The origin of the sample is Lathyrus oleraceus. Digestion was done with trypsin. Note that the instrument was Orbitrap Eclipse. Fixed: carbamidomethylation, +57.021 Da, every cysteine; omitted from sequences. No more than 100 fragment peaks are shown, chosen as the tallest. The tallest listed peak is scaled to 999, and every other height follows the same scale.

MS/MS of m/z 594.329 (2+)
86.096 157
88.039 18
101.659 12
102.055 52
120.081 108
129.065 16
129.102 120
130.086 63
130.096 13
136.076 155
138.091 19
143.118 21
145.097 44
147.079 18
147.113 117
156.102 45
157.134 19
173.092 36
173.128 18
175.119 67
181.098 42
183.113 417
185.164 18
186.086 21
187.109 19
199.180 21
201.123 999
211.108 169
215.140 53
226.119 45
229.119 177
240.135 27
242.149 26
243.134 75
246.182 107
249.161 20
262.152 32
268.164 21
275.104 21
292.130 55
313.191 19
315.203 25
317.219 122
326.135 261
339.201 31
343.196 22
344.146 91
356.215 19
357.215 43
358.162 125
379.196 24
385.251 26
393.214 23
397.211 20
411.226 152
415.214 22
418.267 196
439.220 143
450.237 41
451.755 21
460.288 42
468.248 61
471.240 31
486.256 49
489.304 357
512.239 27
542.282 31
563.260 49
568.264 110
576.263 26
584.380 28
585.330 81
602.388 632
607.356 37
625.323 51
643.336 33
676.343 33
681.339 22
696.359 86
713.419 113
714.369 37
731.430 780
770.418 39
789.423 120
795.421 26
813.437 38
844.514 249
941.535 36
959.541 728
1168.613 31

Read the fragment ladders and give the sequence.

Taking the precursor at m/z 594.329 with its charge of 2+, we get a neutral mass of 1186.643 Da.

y series, C-terminal end first, starting from the mass of water plus a proton (19.018):
y1 147.113: +128.095 = K
y2 246.182: +99.069 = V
y3 317.219: +71.037 = A
y4 418.267: +101.048 = T
y5 489.304: +71.037 = A
y6 602.388: +113.084 = L/I
y7 731.430: +129.042 = E
y8 844.514: +113.084 = L/I
y9 959.541: +115.027 = D
Intact peptide (MH+) less the final y ion: 228.11 = a gap (could be D + L/I, or E + V, or M + P, in either order)

b ions in order from the N-terminus, measured from a proton (1.007):
b2 229.119: +228.112 = a gap (could be D + L/I, or E + V, or M + P, in either order)
b3 344.146: +115.027 = D

Combined: (228.112 Da)DLELATAVK. These steps give only the mass of each gap. I and L are not distinguished.

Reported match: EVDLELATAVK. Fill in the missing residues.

- EV: calculated 228.111, observed 228.112
Total: 1186.645 Da calculated, 1186.643 Da from the precursor.

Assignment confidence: secure, 99%
Marked peaks: 147.113 = y1 | 246.182 = y2 | 317.219 = y3 | 418.267 = y4 | 489.304 = y5 | 602.388 = y6 | 731.430 = y7 | 844.514 = y8 | 959.541 = y9 | 229.119 = b2 | 344.146 = b3 | 129.102 = y1-H2O | 130.086 = y1-NH3 | 584.380 = y6-H2O | 713.419 = y7-H2O | 357.215 = y7-H2O(2+) | 941.535 = y9-H2O | 211.108 = b2-H2O | 326.135 = b3-H2O | 439.220 = b4-H2O | 568.264 = b5-H2O | 102.055 = a1 | 201.123 = a2 | 585.330 = parent-H2O(2+) | 145.097 = internal AT-CO | 173.092 = internal AT | 215.140 = internal LE-CO | 243.134 = internal LE | 343.196 = internal ATAV | 358.162 = internal DLE | 86.096 = Imm-L/I | 88.039 = Imm-D